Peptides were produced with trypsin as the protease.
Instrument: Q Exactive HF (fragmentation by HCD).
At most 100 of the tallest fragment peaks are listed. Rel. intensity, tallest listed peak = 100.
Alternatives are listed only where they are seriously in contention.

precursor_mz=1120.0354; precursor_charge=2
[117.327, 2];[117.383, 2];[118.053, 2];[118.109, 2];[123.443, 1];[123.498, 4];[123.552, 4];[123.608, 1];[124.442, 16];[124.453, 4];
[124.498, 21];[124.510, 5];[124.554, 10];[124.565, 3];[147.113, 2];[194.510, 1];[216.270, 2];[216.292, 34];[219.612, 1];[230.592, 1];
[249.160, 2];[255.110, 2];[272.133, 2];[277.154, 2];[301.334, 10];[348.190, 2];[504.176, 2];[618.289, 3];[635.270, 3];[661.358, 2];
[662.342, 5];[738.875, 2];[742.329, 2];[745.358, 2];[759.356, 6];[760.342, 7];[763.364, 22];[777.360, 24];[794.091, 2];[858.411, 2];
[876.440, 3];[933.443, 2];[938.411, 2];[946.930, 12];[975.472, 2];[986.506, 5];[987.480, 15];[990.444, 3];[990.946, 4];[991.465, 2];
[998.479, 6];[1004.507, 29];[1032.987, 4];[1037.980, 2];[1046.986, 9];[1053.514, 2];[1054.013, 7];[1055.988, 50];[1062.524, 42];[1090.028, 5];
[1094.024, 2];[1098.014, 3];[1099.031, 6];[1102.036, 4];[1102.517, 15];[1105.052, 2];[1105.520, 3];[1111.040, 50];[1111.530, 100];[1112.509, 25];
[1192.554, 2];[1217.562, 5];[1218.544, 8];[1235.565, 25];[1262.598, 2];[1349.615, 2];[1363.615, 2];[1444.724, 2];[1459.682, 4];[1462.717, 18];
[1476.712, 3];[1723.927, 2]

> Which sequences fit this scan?
DRRYADLTEDQLPSCESLK
Confidence: almost certain
Runners-up: none in contention

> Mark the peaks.
1111.530 (p-17^2), 1111.040 (p-18^2), 1062.524 (y18^2), 1004.507 (y9), 1235.565 (b10), 777.360 (b6), 763.364 (y7), 1462.717 (y13), 1102.517 (b9-18), 987.480 (y9-17), 946.930 (b16^2), 1046.986 (b18^2), 1218.544 (b10-17), 760.342 (b6-17), 1054.013 (y18-17^2), 759.356 (b6-18), 662.342 (b5), 1217.562 (b10-18), 986.506 (y9-18), 990.946 (b17^2 M+1), 1459.682 (b12-17), 876.440 (y8), 618.289 (b10^2), 990.444 (b17^2), 1476.712 (b12), 147.113 (y1), 745.358 (y7-18), 1037.980 (b18-18^2), 1053.514 (y18-18^2), 1349.615 (y12), 504.176 (int PSCES), 1363.615 (b11), 1444.724 (y13-18), 255.110 (b2-17), 272.133 (b2), 938.411 (b16-17^2), 975.472 (y17-18^2)

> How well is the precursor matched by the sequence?
We calculate m/z 1120.0366, so the error is -1.1 ppm.

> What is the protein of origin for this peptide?
Phosphoglycerate mutase 1 (Pgam1, Q9DBJ1), residues 139 to 157.